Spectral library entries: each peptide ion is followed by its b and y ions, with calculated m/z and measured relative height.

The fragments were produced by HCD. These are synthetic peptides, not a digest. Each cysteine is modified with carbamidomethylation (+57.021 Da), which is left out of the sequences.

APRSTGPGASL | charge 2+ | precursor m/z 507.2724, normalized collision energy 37
219.1339 1.000 = y2
724.3737 0.980 = b8
795.4108 0.760 = b9
570.2994 0.590 = b6
132.1019 0.540 = y1
362.6905 0.450 = b8^2+
882.4428 0.200 = b10
398.2090 0.140 = b9^2+
513.2780 0.100 = b5
441.7250 0.090 = b10^2+
444.2453 0.070 = y5
325.1983 0.060 = b3
334.1797 0.060 = b7^2+
412.2303 0.040 = b4
845.4476 0.030 = y9
169.0972 0.020 = b2
290.1711 0.020 = y3
501.2667 0.020 = y6
667.3522 0.020 = b7
285.6534 0.010 = b6^2+
942.5003 0.010 = y10

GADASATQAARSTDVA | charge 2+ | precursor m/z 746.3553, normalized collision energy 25
652.2973 1.000 = b14^2+
701.8315 0.333 = b15^2+
315.1299 0.222 = b4
719.3682 0.222 = y7
790.4053 0.222 = y8
918.4639 0.222 = y9
648.3311 0.111 = y6
1019.5116 0.111 = y10

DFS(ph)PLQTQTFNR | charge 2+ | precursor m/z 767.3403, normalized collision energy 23
766.3842 1.000 = y6
894.4428 0.620 = y7
552.7935 0.550 = y9^2+
1104.5796 0.530 = y9
709.8268 0.440 = y11^2+
636.2927 0.420 = y10^2+
537.2780 0.370 = y4
430.1010 0.350 = b3
665.3365 0.230 = y5
263.1026 0.120 = b2
289.1619 0.120 = y2
436.2303 0.120 = y3
640.2378 0.110 = b5
175.1190 0.100 = y1
1007.5269 0.090 = y8
1271.5780 0.080 = y10
447.7250 0.040 = y7^2+
1098.4503 0.040 = b9

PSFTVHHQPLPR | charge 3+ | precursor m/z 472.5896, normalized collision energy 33
482.3085 1.000 = y4
659.8544 0.630 = y11^2+
747.4260 0.570 = y6
442.7461 0.450 = y7^2+
610.3671 0.370 = y5
884.4849 0.310 = y7
616.3384 0.300 = y10^2+
185.0921 0.250 = b2
374.2166 0.230 = y6^2+
175.1190 0.200 = y1
542.8041 0.170 = y9^2+
272.1717 0.160 = y2
669.3355 0.100 = b6
403.7008 0.080 = b7^2+
492.2803 0.080 = y8^2+
467.7301 0.030 = b8^2+
532.2766 0.030 = b5
983.5533 0.030 = y8

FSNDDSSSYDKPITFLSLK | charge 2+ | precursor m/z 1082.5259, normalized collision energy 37
918.5659 1.000 = y8
347.2289 0.940 = y3
147.1128 0.830 = y1
708.4291 0.530 = y6
260.1969 0.510 = y2
235.1077 0.400 = b2
607.3813 0.380 = y5
460.3130 0.370 = y4
1046.6609 0.290 = y9
464.1776 0.250 = b4
579.2045 0.190 = b5
1161.6877 0.160 = y10
1324.7511 0.120 = y11
1411.7832 0.120 = y12
666.2366 0.080 = b6
349.1506 0.070 = b3
1585.8472 0.070 = y14
821.5131 0.060 = y7
793.4272 0.050 = y14^2+
1118.3909 0.050 = b10
1498.8152 0.050 = y13
523.8340 0.040 = y9^2+
1246.4858 0.040 = b11

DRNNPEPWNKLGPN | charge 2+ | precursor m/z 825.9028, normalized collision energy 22
768.3893 1.000 = y13^2+
682.8389 0.940 = b11^2+
726.3165 0.780 = b6
711.3497 0.520 = b12^2+
287.1350 0.460 = y3
230.1135 0.390 = y2
925.4890 0.390 = y8
400.2191 0.250 = y4
759.8760 0.240 = b13^2+
500.2212 0.210 = b4
1251.5865 0.180 = b10
528.3140 0.120 = y5
1009.4486 0.120 = b8
642.3569 0.100 = y6
1123.4916 0.090 = b9
626.2969 0.080 = b10^2+
1364.6705 0.080 = b11
1151.5844 0.060 = y10
272.1353 0.050 = b2
1421.6920 0.050 = b12

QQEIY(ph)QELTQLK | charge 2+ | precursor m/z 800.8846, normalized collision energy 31
1102.5181 1.000 = y8
489.3031 0.450 = y4
257.1244 0.390 = b2
859.4883 0.380 = y7
147.1128 0.350 = y1
260.1969 0.350 = y2
602.3872 0.340 = y5
731.4298 0.320 = y6
1215.6021 0.300 = y9
499.2511 0.260 = b4
388.2554 0.150 = y3
386.1670 0.080 = b3

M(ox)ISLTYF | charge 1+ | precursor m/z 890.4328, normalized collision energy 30
261.1267 1.000 = b2
348.1588 0.680 = b3
329.1496 0.260 = y2
562.2905 0.200 = b5
461.2428 0.090 = b4

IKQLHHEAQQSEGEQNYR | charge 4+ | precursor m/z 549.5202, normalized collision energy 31
766.3478 1.000 = y6
580.2838 0.810 = y4
543.2961 0.610 = b9^2+
607.3254 0.580 = b10^2+
452.2252 0.480 = y3
650.8415 0.240 = b11^2+
895.3904 0.240 = y7
743.8735 0.210 = b13^2+
338.1823 0.180 = y2
175.1190 0.170 = y1
709.3264 0.170 = y5
479.2669 0.160 = b8^2+
715.3628 0.160 = b12^2+
362.5332 0.150 = b9^3+
808.3948 0.100 = b14^2+
982.4225 0.090 = y8
434.2301 0.080 = b11^3+
242.1863 0.070 = b2
405.2194 0.060 = b10^3+
620.3879 0.060 = b5
957.5265 0.060 = b8
290.6455 0.050 = y4^2+
443.7483 0.050 = b7^2+
1085.5851 0.050 = b9
370.2449 0.040 = b3
383.6776 0.030 = y6^2+
483.3289 0.020 = b4
886.4894 0.020 = b7
355.1668 0.010 = y5^2+
448.1989 0.010 = y7^2+
872.4241 0.010 = b15^2+

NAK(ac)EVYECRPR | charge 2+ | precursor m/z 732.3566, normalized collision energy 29
356.1928 1.000 = b3
588.3035 0.790 = y4
272.1717 0.720 = y2
485.2354 0.710 = b4
639.8166 0.710 = y9^2+
490.2426 0.600 = y7^2+
675.3351 0.520 = y10^2+
1192.5415 0.520 = b9
584.3038 0.350 = b5
880.4094 0.350 = y6
1108.5204 0.340 = y8
979.4778 0.270 = y7
717.3461 0.260 = y5
175.1190 0.150 = y1
186.0873 0.140 = b2
1278.6260 0.090 = y9

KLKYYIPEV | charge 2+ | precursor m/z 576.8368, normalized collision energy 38
344.1816 1.000 = y3
809.4920 0.360 = b6
696.4079 0.200 = b5
242.1863 0.180 = b2
118.0863 0.170 = y1
370.2813 0.170 = b3
405.2496 0.130 = b6^2+
247.1288 0.080 = y2
533.3446 0.080 = b4
453.7760 0.030 = b7^2+
457.2657 0.030 = y4
1035.5874 0.030 = b8

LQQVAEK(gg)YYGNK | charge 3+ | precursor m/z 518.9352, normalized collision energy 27
481.2405 1.000 = y4
644.3038 0.990 = y5
242.1499 0.980 = b2
657.3279 0.610 = y10^2+
318.1772 0.600 = y3
543.7643 0.440 = y8^2+
1086.5215 0.410 = y8
370.2085 0.400 = b3
721.3572 0.350 = y11^2+
886.4418 0.320 = y6
443.7245 0.310 = y6^2+
593.2986 0.300 = y9^2+
469.2769 0.290 = b4
1015.4843 0.210 = y7
508.2458 0.190 = y7^2+
669.3566 0.160 = b6
540.3140 0.150 = b5
147.1128 0.140 = y1
261.1557 0.130 = y2
456.2509 0.060 = b7^2+
911.4945 0.060 = b7
1185.5898 0.050 = y9
1074.5579 0.040 = b8
322.6556 0.030 = y5^2+
241.1239 0.020 = y4^2+